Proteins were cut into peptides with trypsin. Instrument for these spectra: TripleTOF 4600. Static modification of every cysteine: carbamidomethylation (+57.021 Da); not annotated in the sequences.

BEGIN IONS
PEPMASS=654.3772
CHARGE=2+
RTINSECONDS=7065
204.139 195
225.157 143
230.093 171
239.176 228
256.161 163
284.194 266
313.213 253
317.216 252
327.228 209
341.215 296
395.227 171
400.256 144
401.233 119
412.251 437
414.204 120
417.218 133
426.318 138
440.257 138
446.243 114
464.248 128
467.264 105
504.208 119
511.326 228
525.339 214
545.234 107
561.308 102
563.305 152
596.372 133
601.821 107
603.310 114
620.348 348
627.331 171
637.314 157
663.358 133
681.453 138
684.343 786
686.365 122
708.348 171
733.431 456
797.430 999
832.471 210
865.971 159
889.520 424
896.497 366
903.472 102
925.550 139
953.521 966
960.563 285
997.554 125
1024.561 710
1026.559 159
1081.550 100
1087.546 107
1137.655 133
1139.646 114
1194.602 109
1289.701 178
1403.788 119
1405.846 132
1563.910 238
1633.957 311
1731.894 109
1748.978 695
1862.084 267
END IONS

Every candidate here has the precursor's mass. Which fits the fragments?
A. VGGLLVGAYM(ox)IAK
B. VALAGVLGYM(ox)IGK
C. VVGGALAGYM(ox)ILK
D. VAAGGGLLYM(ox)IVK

B, that is, VALAGVLGYM(ox)IGK.

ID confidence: 99%
Fragment ions: y2 204.139; b3 284.194; y3 317.216; y4-CH4SO 400.256; b5 412.251; y4-H2O 446.243; y4 464.248; b6 511.326; y6-CH4SO 620.348; y5 627.331; y6 684.343; y7-CH4SO 733.431; y7 797.430; y9-CH4SO 889.520; y8 896.497; y9 953.521; y10-CH4SO 960.563; y10 1024.561; y11 1137.655